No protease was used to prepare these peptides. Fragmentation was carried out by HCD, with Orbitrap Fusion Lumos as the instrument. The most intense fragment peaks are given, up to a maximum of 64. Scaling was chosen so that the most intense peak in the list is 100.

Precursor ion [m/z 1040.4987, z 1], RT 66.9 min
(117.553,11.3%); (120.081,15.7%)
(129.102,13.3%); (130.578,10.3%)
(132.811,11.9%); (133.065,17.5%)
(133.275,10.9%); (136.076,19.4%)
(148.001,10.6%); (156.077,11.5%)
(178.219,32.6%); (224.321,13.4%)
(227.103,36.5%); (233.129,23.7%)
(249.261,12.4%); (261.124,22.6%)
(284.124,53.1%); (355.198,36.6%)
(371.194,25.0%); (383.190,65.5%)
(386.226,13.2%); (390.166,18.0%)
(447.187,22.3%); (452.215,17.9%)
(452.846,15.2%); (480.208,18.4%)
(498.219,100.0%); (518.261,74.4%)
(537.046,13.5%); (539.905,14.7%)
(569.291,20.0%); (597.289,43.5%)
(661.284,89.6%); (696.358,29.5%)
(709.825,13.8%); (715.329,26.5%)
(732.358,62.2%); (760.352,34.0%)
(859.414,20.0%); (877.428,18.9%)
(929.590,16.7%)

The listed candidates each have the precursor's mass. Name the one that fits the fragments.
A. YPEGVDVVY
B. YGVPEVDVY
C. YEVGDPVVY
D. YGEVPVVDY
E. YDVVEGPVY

A, that is, YPEGVDVVY. The counts of b and y ions that match are 7 for A, 3 for B, 4 for C, 2 for D and 3 for E.

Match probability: 99%
Peak assignments: imm(Y) at 136.076, a2 at 233.129, b2 at 261.124, internal-PEG at 284.124, internal-GVDV at 371.194, internal-PEGV at 383.190, b3 at 390.166, b4 at 447.187, internal-PEGVD at 498.219, internal-PEGVDV at 597.289, b6 at 661.284, a7 at 732.358, b7 at 760.352, b8 at 859.414, y8 at 877.428